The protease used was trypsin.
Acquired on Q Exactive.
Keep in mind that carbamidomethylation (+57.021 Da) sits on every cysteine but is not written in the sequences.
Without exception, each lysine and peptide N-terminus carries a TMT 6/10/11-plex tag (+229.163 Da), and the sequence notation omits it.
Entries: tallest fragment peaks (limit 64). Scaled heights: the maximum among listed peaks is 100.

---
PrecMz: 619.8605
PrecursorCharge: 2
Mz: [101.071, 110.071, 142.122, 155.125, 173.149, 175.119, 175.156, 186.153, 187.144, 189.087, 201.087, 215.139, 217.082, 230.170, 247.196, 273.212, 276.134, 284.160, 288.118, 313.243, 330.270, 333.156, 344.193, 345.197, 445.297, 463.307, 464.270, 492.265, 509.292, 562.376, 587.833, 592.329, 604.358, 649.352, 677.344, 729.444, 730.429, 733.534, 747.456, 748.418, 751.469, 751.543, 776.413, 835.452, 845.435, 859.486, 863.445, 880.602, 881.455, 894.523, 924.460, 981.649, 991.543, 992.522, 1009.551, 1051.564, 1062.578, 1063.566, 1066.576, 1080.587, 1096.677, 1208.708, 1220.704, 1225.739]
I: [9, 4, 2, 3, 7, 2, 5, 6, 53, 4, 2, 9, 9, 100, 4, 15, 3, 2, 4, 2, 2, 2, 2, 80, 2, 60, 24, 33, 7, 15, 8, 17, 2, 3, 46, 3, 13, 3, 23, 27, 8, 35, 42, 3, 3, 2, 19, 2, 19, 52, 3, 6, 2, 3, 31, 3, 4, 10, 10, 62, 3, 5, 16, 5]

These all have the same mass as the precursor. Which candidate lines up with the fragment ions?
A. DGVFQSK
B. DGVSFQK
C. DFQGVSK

Option C. Per candidate, the matched b and y ions number 5 for A, 3 for B and 9 for C.

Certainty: very likely
Fragment assignments: [(101.071, "Imm-Q"), (230.170, "intact tag"), (276.134, "internal FQ"), (333.156, "internal FQG"), (345.197, "b1"), (445.297, "y2-H2O"), (463.307, "y2"), (464.270, "a2"), (492.265, "b2"), (562.376, "y3"), (592.329, "a3"), (649.352, "a4"), (677.344, "b4"), (729.444, "y5-H2O"), (730.429, "y5-NH3"), (747.456, "y5"), (748.418, "a5"), (776.413, "b5"), (835.452, "a6"), (845.435, "b6-H2O"), (863.445, "b6"), (894.523, "y6")]